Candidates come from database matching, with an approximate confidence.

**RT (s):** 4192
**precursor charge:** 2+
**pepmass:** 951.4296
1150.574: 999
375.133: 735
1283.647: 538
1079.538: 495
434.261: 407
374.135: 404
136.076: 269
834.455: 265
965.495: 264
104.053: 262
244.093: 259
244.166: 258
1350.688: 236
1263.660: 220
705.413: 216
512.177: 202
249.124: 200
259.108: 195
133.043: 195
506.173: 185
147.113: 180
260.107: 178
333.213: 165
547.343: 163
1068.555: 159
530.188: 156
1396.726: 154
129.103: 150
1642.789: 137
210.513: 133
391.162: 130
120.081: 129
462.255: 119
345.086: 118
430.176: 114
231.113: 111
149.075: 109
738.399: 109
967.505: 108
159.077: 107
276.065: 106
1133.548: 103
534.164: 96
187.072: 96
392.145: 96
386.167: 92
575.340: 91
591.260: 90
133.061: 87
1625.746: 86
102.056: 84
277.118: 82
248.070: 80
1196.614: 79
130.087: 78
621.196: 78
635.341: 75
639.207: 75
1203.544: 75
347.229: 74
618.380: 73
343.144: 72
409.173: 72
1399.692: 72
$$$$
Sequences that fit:
- EFDC[+57.0215]SIANMESAITSVK	fairly high, 90%
Mods: carbamidomethylation on C4
Chemical formula: C79H128N20O30S2
Mass error: -5.3 ppm
Intensity explained: 61%
Bonds covered: 14 of 16
Measured neutral mass: 1900.845 Da
Peptide ends: one end was not made by the enzyme
Order not shown by the fragments: E1-F2, S15-V16
Fragment annotation: 102.056 a1+, 104.053 imm M, 120.081 imm F, 129.103 y1-H2O+, 130.087 y1-NH3+, 133.043 imm C(cam), 147.113 y1+, 159.077 int SA, 248.070 int C[+57.0215]S, 249.124 a2+, 259.108 b2-H2O+, 276.065 int DC[+57.0215], 277.118 b2+, 333.213 y3+, 374.135 b3-H2O+, 375.133 int NME, 392.145 b3+, 434.261 y4+, 534.164 b4-H2O+, 547.343 y5+, 618.380 y6+, 621.196 b5-H2O+, 639.207 b5+, 705.413 y7+, 834.455 y8+, 965.495 y9+, 1079.538 y10+, 1133.548 y11-NH3+, 1150.574 y11+, 1263.660 y12+, 1350.688 y13+, 1625.746 y15+

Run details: Organism: Actinia fragacea. For digestion, trypsin was used. Instrument and fragmentation method: Q Exactive HF, HCD.